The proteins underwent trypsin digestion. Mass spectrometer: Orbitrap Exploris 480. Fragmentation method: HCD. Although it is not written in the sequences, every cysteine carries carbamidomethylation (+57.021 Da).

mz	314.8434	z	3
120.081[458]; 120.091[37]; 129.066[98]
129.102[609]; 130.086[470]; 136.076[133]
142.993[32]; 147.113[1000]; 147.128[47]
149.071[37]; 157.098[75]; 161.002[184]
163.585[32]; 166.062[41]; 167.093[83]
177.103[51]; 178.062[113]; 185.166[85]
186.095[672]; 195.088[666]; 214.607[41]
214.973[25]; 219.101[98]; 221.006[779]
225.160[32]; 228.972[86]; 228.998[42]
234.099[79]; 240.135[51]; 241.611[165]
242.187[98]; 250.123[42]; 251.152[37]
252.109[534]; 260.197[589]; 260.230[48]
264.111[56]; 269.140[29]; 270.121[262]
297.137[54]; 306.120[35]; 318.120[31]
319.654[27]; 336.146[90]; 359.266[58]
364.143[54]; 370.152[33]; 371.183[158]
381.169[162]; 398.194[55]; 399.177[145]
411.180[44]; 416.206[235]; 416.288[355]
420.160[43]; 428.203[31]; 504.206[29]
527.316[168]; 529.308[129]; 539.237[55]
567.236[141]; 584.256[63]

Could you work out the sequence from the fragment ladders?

Precursor m/z 314.8434, charge 3+, neutral mass 941.508 Da.

y ladder, read from the C-terminal end, beginning with water plus a proton (19.018):
y1 147.113: +128.095 = K
y2 260.197: +113.084 = L/I
y3 359.266: +99.069 = V
y4 416.288: +57.022 = G
Last y ion to MH+: 526.23 = residues left unassigned

b-ion ladder, read starting at the N-terminus, from a single proton (1.007):
b2 195.088: +194.081 = a gap (could be G + H, in either order)
b3 252.109: +57.021 = G
b4 399.177: +147.068 = F
b6 584.256: +185.079 = a gap (could be A + N, or G + Q, in either order)
From: last b ion; to: whole peptide (MH+ - H2O); difference: 340.25 = residues left unassigned

Given the precursor mass, the b ion at 399.177 and the y ion at 416.288 break bonds that are 128.06 apart: Q

Sequence with mass gaps: {194.081}GFQGVLK. Read L as L or I.

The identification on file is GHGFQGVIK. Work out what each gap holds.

- GH: calculated 194.080, observed 194.081
Total: 941.508 Da calculated, 941.508 Da from the precursor.

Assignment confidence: very high, 99%
Fragment assignments: 147.113 [y1], 195.088 [b2], 129.102 [y1-H2O], 260.197 [y2], 252.109 [b3], 130.086 [y1-NH3], 120.081 [F immonium], 416.288 [y4], 527.316 [y5-NH3], 381.169 [b4-H2O], 371.183 [a4], 399.177 [b4], 567.236 [b6-NH3], 242.187 [y2-H2O], 167.093 [a2], 234.099 [b3-H2O], 157.098 [int(GV)], 584.256 [b6], 359.266 [y3]